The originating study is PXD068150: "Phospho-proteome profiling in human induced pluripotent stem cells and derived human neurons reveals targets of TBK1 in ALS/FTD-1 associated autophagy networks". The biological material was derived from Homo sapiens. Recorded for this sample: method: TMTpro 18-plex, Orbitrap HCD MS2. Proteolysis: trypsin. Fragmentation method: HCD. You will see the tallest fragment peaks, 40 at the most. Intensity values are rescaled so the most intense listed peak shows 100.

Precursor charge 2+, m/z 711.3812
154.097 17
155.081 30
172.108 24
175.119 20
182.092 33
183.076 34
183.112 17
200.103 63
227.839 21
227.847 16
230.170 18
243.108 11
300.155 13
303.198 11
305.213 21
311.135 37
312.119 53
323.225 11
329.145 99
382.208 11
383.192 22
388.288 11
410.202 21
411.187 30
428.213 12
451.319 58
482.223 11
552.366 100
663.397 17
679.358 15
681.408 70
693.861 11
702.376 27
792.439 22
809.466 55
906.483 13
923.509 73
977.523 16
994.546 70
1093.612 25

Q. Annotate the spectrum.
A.
451.319 y1+ +K[TMTpro]
552.366 y2+ +T
681.408 y3+ +E
809.466 y4+ +Q
923.509 y5+ +N
994.546 y6+ +A
1093.612 y7+ +V
200.103 b2+ +QA
329.145 b3+ +E
428.213 b4+ +V
663.397 y3-H2O+
792.439 y4-NH3+
906.483 y5-NH3+
977.523 y6-NH3+
182.092 b2-H2O+
183.076 b2-NH3+
311.135 b3-H2O+
312.119 b3-NH3+
410.202 b4-H2O+
411.187 b4-NH3+
482.223 b5-NH3+
172.108 a2+
702.376 precursor-H2O++
243.108 internal NQ
300.155 internal AEV
305.213 whole tag

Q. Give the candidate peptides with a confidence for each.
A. {"QAEVANQETK[TMTpro]": 0.99}